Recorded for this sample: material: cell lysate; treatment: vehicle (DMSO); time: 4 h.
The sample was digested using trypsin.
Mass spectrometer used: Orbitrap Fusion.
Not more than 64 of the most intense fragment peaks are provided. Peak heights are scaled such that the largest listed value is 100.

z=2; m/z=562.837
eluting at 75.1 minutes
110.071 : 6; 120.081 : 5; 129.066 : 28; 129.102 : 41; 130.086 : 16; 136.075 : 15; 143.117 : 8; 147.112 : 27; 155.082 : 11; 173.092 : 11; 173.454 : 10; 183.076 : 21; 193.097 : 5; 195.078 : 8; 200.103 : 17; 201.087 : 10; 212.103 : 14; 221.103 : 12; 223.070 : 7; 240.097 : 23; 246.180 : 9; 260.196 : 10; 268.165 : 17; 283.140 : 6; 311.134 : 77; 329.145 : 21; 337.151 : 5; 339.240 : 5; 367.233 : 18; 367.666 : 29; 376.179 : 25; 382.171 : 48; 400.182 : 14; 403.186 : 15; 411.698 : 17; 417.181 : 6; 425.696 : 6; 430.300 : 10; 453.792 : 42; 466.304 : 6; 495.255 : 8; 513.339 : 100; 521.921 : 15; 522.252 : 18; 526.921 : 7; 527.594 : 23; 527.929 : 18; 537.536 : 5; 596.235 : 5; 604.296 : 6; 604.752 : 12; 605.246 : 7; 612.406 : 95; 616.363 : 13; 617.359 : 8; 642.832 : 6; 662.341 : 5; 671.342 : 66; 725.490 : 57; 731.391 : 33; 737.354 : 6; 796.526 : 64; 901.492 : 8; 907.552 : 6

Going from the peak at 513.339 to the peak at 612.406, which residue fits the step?
The separation is 99.067, consistent with valine (V) at residue mass 99.068.

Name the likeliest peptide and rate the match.
1. EAQAIVPAVVK (99%)

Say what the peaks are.
129.10 = y1-H2O | 130.09 = y1-NH3 | 147.11 = y1 | 173.09 = a2 | 183.08 = b2-H2O | 200.10 = int AQ | 201.09 = b2 | 246.18 = y2 | 268.17 = int VPA | 311.13 = b3-H2O | 329.15 = b3 | 367.23 = int VPAV | 382.17 = b4-H2O | 400.18 = b4 | 495.26 = b5-H2O | 513.34 = y5 | 612.41 = y6 | 725.49 = y7 | 796.53 = y8 | 907.55 = y9-NH3

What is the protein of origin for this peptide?
nicotinamidase (CLOSTASPAR_05673, C0D8S4, [Clostridium] asparagiforme), residues 23 to 33.

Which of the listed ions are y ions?
y1, y2, y5, y6, y7 and y8.